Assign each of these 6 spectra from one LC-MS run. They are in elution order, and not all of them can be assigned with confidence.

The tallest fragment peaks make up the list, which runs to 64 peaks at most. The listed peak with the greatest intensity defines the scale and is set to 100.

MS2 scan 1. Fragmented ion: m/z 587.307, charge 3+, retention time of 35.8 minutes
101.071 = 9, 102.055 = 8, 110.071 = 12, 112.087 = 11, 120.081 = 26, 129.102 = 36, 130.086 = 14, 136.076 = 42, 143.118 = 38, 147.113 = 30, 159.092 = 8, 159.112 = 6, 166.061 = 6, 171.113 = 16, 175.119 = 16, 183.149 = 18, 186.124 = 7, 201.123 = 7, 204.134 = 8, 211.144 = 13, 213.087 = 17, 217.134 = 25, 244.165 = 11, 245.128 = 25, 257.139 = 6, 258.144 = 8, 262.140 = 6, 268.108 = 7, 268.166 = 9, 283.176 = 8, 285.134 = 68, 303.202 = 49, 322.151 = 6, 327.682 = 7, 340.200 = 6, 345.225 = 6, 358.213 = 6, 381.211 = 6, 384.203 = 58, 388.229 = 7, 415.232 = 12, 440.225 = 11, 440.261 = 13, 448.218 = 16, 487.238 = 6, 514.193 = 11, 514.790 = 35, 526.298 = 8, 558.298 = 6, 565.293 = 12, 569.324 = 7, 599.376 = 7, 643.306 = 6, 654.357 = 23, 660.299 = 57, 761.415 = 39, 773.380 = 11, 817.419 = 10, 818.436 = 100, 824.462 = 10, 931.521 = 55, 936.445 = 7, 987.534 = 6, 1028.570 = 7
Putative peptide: AVPK[+57.0215]GSVQYLPDWDK
Confidence: leaning, 70%
Other candidates: something else (doubtful, 30%)
Peak labels:
y5+ 660.30
immonium Y 136.08
a2+ 143.12
y1-H2O+ 129.10
y1+ 147.11
internal PK[+57.0215]GSVQ 654.36
y3+ 448.22
b2+ 171.11
y1-NH3+ 130.09
internal PDWD 514.19
y6+ 773.38
b8+ 824.46
immonium Q 101.07
b3+ 268.17
internal PK[+57.0215]GSV 526.30
immonium W 159.09
y7+ 936.45
internal PK[+57.0215]G 340.20
b9+ 987.53
y2+ 262.14

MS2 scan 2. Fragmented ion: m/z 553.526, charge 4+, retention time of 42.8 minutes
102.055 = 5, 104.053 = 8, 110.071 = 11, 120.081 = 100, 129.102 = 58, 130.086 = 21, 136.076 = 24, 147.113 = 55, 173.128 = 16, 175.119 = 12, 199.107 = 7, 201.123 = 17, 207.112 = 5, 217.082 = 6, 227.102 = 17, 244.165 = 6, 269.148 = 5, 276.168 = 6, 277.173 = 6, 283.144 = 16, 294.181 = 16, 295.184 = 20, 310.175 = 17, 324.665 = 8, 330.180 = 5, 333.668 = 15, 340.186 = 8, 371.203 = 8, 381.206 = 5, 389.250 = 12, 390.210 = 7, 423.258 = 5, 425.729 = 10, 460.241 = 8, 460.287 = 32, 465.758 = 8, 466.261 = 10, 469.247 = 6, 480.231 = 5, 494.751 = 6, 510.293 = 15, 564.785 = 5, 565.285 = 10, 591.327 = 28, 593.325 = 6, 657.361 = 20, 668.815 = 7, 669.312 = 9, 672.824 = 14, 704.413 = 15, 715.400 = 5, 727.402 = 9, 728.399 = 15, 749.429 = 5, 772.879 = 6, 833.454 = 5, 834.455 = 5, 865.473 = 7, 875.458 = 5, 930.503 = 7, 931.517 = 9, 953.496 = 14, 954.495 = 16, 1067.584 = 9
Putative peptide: RVDGHTLASSNTD[-18.0106]FAFSLYK
Confidence: doubtful, 25%
Other candidates: RVDGHTLASSNT[-18.0106]DFAFSLYK (doubtful, 25%); RVDGHTLAS[-18.0106]SNTDFAFSLYK (doubtful, 20%); RVDGHTLASS[-18.0106]NTDFAFSLYK (doubtful, 15%); something else (doubtful, 15%)
Positional isomers that this scan does not fully resolve.
Peak labels for the leading candidate:
b2-NH3++ 120.08
y1-H2O+ 129.10
y1+ 147.11
immonium Y 136.08
y1-NH3+ 130.09
y5+ 657.36
y2+ 310.18
internal SL 201.12
internal SL-CO 173.13
b5++ 283.14
y4+ 510.29
b6++ 333.67
y6+ 728.40
immonium H 110.07
b8++ 425.73
b5+ 565.29
b13++ isotope 669.31
b3+ 371.20
b9-H2O++ 460.24
b6-H2O++ 324.67
b13++ 668.82
b7++ 390.21
b9++ 469.25
b7-H2O++ 381.21
y3+ 423.26
y7+ 875.46

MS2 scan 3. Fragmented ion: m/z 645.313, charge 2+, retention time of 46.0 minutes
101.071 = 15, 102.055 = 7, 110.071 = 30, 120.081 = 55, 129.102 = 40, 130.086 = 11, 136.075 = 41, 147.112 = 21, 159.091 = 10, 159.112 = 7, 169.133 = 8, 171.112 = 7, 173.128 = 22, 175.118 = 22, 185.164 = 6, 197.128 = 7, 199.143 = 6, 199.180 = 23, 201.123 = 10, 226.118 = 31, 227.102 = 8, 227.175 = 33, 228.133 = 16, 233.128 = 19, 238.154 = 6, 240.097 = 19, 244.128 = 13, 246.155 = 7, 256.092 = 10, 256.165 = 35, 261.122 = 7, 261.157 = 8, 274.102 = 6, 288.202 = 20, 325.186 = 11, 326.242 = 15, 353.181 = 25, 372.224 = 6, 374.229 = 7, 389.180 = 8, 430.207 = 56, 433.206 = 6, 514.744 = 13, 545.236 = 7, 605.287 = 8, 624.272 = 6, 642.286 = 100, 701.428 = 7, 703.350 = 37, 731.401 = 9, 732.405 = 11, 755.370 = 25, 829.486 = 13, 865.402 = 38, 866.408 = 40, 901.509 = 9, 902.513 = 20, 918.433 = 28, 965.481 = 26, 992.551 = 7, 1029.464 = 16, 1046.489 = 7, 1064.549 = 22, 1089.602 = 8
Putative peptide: GSVQYLPDWD[-18.0106]K
Confidence: leaning, 75%
Other candidates: GSVQYLPD[-18.0106]WDK (doubtful, 5%); something else (doubtful, 20%)
Positional isomers that this scan does not fully resolve.
Peak labels for the leading candidate:
y5+ 642.29
y3+ 430.21
immonium Y 136.08
y1-H2O+ 129.10
b3-H2O+ 226.12
y7+ 918.43
y6+ 755.37
y1+ 147.11
b9-NH3+ 1029.46
immonium Q 101.07
y8-H2O++ 514.74
b3+ 244.13
y1-NH3+ 130.09
immonium W 159.09
y2-NH3+ 227.10
b9+ 1046.49
y4+ 545.24
y5-H2O+ 624.27

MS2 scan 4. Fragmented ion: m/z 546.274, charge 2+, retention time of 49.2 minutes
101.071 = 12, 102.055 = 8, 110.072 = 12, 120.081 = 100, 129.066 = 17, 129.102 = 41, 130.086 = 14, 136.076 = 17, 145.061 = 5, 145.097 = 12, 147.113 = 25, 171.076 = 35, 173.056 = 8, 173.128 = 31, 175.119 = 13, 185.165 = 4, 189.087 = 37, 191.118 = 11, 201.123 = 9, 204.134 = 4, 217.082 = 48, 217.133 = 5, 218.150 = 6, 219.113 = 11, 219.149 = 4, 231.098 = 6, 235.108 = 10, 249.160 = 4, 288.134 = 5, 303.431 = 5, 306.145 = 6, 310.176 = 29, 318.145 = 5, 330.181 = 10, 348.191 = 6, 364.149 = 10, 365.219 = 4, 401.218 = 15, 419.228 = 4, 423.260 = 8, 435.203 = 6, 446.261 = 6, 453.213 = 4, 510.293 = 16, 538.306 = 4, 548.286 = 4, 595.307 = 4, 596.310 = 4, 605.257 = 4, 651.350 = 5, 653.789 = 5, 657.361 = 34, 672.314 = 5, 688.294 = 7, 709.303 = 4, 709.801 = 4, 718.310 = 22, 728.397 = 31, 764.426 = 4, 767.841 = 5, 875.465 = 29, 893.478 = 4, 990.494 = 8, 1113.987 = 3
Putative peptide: TDFAFSLYK
Confidence: confident, 99%
Other candidates: none
Residues whose order the peaks leave open: none
Peak labels:
immonium F 120.08
b2+ 217.08
y1-H2O+ 129.10
a2+ 189.09
y5+ 657.36
y6+ 728.40
internal SL-CO 173.13
y7+ 875.47
y2+ 310.18
y1+ 147.11
immonium Y 136.08
y4+ 510.29
y1-NH3+ 130.09
internal FA-CO 191.12
internal FA 219.11
internal FS 235.11
b3+ 364.15
internal FSL-H2O 330.18
internal SL 201.12
y3+ 423.26
y8+ 990.49
internal AFS 306.15
internal FSL 348.19
internal AFS-H2O 288.13
internal FAFS 453.21
internal AFSL 419.23

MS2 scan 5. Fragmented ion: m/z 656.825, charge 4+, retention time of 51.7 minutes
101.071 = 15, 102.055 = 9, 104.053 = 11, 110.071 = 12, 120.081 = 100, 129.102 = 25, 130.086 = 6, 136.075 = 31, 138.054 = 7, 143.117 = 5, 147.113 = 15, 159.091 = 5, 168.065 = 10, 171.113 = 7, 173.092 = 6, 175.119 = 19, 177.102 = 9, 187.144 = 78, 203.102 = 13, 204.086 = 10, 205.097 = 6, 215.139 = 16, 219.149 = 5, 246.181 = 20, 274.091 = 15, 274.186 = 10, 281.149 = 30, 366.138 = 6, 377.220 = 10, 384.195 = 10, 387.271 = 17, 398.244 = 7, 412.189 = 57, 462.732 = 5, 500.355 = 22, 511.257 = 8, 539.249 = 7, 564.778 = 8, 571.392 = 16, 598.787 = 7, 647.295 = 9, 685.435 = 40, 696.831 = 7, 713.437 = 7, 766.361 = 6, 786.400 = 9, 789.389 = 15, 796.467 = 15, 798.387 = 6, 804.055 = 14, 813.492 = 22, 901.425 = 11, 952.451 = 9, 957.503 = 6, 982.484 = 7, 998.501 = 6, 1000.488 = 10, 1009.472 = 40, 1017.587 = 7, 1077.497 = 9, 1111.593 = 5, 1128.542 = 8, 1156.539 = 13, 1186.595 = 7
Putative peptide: TILD[-18.0106]DLRTEDHFSVVDFNHNVR
Confidence: doubtful, 10%
Other candidates: TILDD[-18.0106]LRTEDHFSVVDFNHNVR (doubtful, 10%); TILDDLRTED[-18.0106]HFSVVDFNHNVR (doubtful, 10%); TILDDLRT[-18.0106]EDHFSVVDFNHNVR (doubtful, 5%); something else (leaning, 65%)
Positional isomers that this scan does not fully resolve.
Peak labels for the leading candidate:
immonium F 120.08
a2+ 187.14
y1+ 175.12
b2+ 215.14
y20+++ 804.06
immonium H 110.07
y7+ 901.43
y2+ 274.19
y8+ 1000.49
immonium E 102.06
y6+ 786.40
y10+ 1186.60
y8-H2O+ 982.48
y19+++ 766.36

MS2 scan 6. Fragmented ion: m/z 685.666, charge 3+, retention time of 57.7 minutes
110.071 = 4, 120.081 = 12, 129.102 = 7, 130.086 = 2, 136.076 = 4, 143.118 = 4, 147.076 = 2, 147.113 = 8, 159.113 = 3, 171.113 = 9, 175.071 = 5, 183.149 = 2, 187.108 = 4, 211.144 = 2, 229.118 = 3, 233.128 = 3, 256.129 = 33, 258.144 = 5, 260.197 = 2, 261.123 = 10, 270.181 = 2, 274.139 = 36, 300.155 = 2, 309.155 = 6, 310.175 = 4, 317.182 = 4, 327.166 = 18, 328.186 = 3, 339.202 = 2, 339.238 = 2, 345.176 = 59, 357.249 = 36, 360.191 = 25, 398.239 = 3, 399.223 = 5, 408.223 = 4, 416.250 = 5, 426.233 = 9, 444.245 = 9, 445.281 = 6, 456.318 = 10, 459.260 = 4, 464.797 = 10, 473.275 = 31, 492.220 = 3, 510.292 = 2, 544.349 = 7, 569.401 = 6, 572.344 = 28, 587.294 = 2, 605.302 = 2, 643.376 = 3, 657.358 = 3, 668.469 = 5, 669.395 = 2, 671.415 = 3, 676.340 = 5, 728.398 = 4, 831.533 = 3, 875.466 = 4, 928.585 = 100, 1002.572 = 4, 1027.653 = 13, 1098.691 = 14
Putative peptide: VD[-18.0106]GHTLASSNTDFAFSLYK
Confidence: doubtful, 20%
Other candidates: VDGHT[-18.0106]LASSNTDFAFSLYK (doubtful, 15%); something else (leaning, 65%)
Positional isomers that this scan does not fully resolve.
Peak labels for the leading candidate:
immonium F 120.08
y1+ 147.11
y1-H2O+ 129.10
b7+ 676.34
y6+ 728.40
immonium Y 136.08
y2+ 310.18
y7+ 875.47
immonium H 110.07
y5+ 657.36
b5+ 492.22
b6+ 605.30
y1-NH3+ 130.09
y4+ 510.29
b6-H2O+ 587.29
y2-NH3++ 147.08

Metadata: Protease for the digest: trypsin. MS used: Q Exactive HF-X.